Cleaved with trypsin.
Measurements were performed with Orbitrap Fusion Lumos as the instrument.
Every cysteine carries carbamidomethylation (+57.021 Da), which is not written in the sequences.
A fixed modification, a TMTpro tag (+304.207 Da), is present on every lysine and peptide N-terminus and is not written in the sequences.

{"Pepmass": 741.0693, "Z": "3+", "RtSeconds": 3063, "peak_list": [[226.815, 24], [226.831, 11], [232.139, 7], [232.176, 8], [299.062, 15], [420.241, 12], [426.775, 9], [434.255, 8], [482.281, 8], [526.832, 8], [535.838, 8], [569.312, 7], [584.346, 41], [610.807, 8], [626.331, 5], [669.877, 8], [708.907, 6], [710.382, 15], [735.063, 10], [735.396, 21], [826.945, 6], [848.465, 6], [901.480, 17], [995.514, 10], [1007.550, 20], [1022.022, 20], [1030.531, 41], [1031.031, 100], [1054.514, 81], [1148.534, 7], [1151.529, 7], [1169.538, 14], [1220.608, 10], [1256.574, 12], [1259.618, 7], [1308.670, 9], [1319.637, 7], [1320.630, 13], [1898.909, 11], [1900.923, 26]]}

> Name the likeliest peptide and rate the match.
DKISN(deam)GNWQSHIGR, 99%

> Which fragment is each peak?
ion	m/z
y9	1054.514
b5^2	584.346
precursor-NH3^3	735.396
y13^2	901.480
y10	1169.538
y11	1256.574
b1	420.241
precursor-H2O^3	735.063
b2^2	426.775
b7^2	669.877
y4	482.281
b4^2	526.832
y5	569.312
y2	232.139
y10-H2O	1151.529
b9^2	826.945

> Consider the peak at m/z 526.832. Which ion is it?
The peak at m/z 526.832 comes from b4^2, that is, the first 4 residues (DKIS), charge 2+.

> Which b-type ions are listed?
b1, b2, b4, b5, b7 and b9.

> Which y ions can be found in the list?
y2, y4, y5, y9, y10, y11 and y13.

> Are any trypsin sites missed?
1 skipped, after K2.